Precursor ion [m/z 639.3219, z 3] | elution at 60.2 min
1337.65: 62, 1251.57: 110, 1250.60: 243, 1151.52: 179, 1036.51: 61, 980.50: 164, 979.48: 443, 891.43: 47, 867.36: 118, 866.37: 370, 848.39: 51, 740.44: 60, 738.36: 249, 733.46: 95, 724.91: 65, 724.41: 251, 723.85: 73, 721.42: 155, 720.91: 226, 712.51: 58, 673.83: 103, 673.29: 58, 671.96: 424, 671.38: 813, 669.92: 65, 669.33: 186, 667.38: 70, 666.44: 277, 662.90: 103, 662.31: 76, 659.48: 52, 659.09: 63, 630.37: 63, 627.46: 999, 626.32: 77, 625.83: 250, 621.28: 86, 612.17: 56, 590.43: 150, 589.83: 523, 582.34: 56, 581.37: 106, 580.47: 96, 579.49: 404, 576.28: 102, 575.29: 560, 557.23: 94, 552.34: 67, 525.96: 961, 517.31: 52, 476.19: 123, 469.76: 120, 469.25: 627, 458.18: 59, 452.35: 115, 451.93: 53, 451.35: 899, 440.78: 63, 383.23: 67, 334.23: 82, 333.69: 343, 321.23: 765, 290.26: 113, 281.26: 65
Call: SGDSEVYQLGDVSQK[TMTpro], probability 99%
Elemental formula: C75[13C]7H131N19[15N]2O31; Precursor mass error: -3.0 ppm; Explained intensity: 67%; Bond coverage: 10 of 14; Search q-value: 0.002; From protein: Single-stranded DNA-binding protein, mitochondrial (SSBP1, Q04837); Residues: 67-81; Protein's organism: Homo sapiens; Observed mass: 1914.944 Da; Order not shown by the fragments: S1-E5
Fragment annotation:
290.26	y2^2+
333.69	y3^2+
383.23	y4^2+
440.78	y5^2+
451.35	y1
458.18	b5-18
469.25	y6^2+
476.19	b5
525.96	y7^2+
557.23	b6-18
575.29	b6
579.49	y2
580.47	y2 isotope
589.83	y8^2+
625.83	b12^2+
666.44	y3
667.38	y3 isotope
669.33	b13^2+
671.38	y9^2+
720.91	y10^2+
724.41	b14-18^2+
733.46	b14^2+
738.36	b7
848.39	b8-18
866.37	b8
867.36	b8 isotope
979.48	b9
980.50	b9 isotope
1036.51	b10
1151.52	b11
1250.60	b12
1251.57	b12 isotope
1337.65	b13

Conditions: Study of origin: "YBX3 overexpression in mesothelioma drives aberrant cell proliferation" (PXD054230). The specimen is from Homo sapiens. Recorded for this sample: material: cultured cells; mixed conditions: mesothelioma patient-derived cell lines 7T, 8T, 13T and healthy primary control cells. Digestion enzyme: trypsin. Acquisition: CID on Orbitrap Fusion Lumos. Fragment tolerance: 0.5 m/z.